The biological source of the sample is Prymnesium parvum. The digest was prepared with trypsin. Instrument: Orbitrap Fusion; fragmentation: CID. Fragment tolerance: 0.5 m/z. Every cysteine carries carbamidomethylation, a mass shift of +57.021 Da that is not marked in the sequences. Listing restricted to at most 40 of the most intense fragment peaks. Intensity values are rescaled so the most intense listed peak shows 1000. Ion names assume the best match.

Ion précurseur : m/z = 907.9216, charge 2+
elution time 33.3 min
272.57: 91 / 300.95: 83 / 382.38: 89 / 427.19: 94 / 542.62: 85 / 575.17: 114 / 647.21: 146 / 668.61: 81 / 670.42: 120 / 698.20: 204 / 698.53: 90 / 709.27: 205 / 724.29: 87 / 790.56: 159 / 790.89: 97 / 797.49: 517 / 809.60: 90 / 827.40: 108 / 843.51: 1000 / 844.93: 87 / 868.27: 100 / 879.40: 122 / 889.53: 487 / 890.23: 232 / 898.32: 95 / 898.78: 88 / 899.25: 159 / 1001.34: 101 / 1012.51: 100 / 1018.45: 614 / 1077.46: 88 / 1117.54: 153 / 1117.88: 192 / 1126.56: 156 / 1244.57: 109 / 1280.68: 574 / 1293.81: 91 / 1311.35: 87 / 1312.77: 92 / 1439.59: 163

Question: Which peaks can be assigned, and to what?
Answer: 575.17: y5 | 1018.45: y9 | 1117.54: y10 +V | 1280.68: y11 +Y | 709.27: y12(2+) +H | 790.89: y13(2+) +Y | 698.20: b5 | 797.49: b6 +V | 898.32: b7 +T | 1012.51: b8 +N | 1126.56: b9 +N | 1311.35: b11 +NA | 1439.59: b12 +Q | 670.42: a5 | 899.25: precursor-18(2+)

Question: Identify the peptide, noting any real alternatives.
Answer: YAYHYVTNNNAQQTK (99%)

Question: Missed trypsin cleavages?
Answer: There are none.

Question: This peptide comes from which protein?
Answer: Sec1-like protein (AB1Y20_000015, A0AB34K790), residues 320 to 334.

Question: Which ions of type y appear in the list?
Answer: y5, y9, y10, y11, y12 and y13.